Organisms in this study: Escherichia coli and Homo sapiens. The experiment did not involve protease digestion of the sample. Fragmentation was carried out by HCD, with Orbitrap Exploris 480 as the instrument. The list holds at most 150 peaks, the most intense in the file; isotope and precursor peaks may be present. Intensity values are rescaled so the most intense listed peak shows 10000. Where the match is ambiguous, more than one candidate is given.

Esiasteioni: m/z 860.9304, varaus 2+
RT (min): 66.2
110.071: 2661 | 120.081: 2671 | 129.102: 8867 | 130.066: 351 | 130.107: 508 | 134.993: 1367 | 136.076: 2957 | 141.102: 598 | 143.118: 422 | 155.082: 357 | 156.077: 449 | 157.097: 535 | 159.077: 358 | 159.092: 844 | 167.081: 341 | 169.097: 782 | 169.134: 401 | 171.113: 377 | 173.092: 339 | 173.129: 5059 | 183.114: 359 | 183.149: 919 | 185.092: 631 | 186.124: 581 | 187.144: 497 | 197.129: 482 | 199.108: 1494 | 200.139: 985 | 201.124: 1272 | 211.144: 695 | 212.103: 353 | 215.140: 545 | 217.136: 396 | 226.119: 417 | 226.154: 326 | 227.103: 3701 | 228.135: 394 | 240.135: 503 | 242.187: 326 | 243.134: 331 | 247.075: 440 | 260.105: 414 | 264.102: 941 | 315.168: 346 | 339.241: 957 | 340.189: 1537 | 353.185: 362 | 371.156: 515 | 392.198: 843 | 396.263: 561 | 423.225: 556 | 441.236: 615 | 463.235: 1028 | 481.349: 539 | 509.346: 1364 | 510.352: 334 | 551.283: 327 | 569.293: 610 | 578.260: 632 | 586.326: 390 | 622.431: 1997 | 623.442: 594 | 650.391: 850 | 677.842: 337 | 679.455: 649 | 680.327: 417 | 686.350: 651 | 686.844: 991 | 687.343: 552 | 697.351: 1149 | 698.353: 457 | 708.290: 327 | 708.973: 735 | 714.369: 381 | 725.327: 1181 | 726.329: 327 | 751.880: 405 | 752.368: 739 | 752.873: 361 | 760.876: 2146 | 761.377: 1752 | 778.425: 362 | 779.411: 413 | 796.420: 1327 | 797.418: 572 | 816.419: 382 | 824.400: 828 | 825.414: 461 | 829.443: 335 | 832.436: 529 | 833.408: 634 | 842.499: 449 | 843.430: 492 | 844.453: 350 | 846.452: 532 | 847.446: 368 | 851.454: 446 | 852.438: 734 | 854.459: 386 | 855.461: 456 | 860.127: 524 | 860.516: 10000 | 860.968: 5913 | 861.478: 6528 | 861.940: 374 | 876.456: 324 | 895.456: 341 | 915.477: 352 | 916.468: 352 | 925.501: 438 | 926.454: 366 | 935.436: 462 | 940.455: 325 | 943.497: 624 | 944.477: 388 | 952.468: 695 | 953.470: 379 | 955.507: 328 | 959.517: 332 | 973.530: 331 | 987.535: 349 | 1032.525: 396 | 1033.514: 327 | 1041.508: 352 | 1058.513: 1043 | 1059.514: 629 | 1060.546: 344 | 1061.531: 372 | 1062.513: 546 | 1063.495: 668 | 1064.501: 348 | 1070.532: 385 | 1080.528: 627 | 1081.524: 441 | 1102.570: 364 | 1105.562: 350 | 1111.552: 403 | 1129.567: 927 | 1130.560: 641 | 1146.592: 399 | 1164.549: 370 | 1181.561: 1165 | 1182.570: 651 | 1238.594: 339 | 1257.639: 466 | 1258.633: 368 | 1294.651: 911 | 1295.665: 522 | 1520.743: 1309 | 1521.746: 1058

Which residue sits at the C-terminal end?
Methionine, symbol M.

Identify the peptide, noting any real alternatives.
* TVPELTQQVFDAKNM [0.99]

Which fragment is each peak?
| m/z | ion |
|---|---|
| 264.102 | y2 |
| 392.198 | y3 |
| 463.235 | y4 |
| 578.260 | y5 |
| 725.327 | y6 |
| 824.400 | y7 |
| 952.468 | y8 |
| 1080.528 | y9 |
| 1181.561 | y10 |
| 1294.651 | y11 |
| 1520.743 | y13 |
| 760.876 | y13++ |
| 201.124 | b2 |
| 247.075 | y2-NH3 |
| 935.436 | y8-NH3 |
| 1062.513 | y9-H2O |
| 1063.495 | y9-NH3 |
| 1164.549 | y10-NH3 |
| 752.368 | y13-NH3++ |
| 183.114 | b2-H2O |
| 173.129 | a2 |
| 315.168 | DAK internal |
| 340.189 | PEL internal |
| 441.236 | PELT internal |
| 569.293 | PELTQ internal |
| 697.351 | PELTQQ internal |
| 120.081 | F immonium |
| 698.353 | PELTQQ internal M+1 |
| 726.329 | y6 M+1 |
| 752.873 | y13-NH3++ M+1 |
| 761.377 | y13++ M+1 |
| 953.470 | y8 M+1 |
| 1064.501 | y9-NH3 M+1 |
| 1081.524 | y9 M+1 |
| 1182.570 | y10 M+1 |
| 1295.665 | y11 M+1 |
| 1521.746 | y13 M+1 |

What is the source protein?
Tubulin beta chain (TUBB, P07437, Homo sapiens), residues 285 to 299.

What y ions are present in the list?
y2, y3, y4, y5, y6, y7, y8, y9, y10, y11 and y13.